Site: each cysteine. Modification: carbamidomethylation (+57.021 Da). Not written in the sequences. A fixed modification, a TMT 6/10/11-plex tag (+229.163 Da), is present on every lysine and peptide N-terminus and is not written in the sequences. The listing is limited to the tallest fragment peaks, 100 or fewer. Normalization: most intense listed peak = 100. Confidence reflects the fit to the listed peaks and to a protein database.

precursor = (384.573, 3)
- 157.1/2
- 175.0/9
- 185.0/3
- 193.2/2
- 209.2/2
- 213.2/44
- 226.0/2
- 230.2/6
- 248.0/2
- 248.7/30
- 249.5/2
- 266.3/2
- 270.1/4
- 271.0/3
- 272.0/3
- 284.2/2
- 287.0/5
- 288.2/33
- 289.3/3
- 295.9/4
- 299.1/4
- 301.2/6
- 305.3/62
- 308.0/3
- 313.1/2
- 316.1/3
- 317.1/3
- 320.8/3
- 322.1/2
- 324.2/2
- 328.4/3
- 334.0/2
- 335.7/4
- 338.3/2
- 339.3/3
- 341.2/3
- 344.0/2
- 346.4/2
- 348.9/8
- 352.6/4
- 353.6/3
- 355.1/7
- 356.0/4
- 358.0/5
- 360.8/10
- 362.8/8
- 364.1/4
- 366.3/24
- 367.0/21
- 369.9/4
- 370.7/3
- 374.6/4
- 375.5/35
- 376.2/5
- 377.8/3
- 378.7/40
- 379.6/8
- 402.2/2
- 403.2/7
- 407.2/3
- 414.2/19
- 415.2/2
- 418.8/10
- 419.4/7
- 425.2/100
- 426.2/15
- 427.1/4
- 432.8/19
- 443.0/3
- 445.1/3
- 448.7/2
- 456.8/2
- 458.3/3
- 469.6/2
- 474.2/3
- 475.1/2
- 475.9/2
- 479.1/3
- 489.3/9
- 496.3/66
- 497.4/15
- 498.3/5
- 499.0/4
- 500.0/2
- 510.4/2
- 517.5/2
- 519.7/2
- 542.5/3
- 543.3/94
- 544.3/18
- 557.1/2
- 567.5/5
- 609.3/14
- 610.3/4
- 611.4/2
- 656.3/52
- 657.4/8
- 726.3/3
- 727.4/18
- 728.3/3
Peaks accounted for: 425.2 y3+, 543.3 b3+, 496.3 y4+, 305.3 y5++, 656.3 b4+, 213.2 y3++, 378.7 parent-H2O+++, 288.2 y2+, 248.7 y4++, 432.8 b6++, 414.2 b2+, 727.4 b5+, 544.3 b3+ iso1, 497.4 y4+ iso1, 609.3 y5+, 360.8 y6-H2O++, 175.0 y1+, 489.3 b7++, 657.4 b4+ iso1, 301.2 b1+, 610.3 y5+ iso1, 728.3 b5+ iso1, 415.2 b2+ iso1
Assignment: ALELAHLR [confident, 99%]
Mods: only the fixed ones; Matched intensity: 66%; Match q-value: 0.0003; Observed mass: 1150.697 Da

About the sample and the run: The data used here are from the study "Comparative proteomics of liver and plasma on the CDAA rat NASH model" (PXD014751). Species of origin: Rattus norvegicus. Digestion of the proteins employed trypsin. Acquisition: CID on Orbitrap Fusion Lumos. The fragment scans are low resolution (about ±0.5 m/z).